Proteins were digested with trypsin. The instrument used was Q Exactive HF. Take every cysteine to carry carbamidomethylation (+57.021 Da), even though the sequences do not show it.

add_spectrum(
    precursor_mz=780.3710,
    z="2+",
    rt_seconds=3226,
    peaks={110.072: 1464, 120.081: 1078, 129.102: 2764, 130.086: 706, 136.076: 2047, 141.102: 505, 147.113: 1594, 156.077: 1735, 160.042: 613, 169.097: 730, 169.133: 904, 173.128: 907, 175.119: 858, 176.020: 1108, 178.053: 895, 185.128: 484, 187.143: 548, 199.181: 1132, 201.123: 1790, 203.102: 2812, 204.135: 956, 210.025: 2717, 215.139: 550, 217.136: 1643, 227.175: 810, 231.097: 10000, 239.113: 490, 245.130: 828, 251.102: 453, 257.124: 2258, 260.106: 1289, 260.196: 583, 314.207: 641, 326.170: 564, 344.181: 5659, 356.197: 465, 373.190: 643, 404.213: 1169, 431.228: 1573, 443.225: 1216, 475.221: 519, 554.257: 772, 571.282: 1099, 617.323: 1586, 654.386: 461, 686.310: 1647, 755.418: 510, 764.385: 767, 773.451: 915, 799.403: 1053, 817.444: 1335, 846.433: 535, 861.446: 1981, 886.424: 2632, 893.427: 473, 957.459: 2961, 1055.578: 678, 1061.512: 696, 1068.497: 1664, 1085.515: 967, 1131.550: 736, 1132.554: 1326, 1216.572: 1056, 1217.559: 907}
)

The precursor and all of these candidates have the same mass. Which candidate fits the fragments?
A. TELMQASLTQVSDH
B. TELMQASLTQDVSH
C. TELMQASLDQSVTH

C = TELMQASLDQSVTH. Tally of matched b and y ions: 10 for A, 10 for B and 13 for C.

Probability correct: 0.99
Identified fragments:
- 231.097: b2+
- 344.181: b3+
- 957.459: y9+
- 203.102: a2+
- 886.424: y8+
- 257.124: y2+
- 201.123: int(SL)
- 156.077: y1+
- 1068.497: y10-NH3+
- 686.310: y6+
- 217.136: int(LM-CO)
- 110.072: Imm-H
- 260.106: int(MQ)
- 443.225: y4+
- 571.282: y5+
- 1216.572: y11+
- 1085.515: y10+
- 173.128: int(SL-CO)
- 245.130: int(LM)
- 554.257: y5-NH3+
- 373.190: int(LMQ)
- 326.170: b3-H2O+
- 475.221: b4+
- 239.113: y2-H2O+
- 356.197: y3+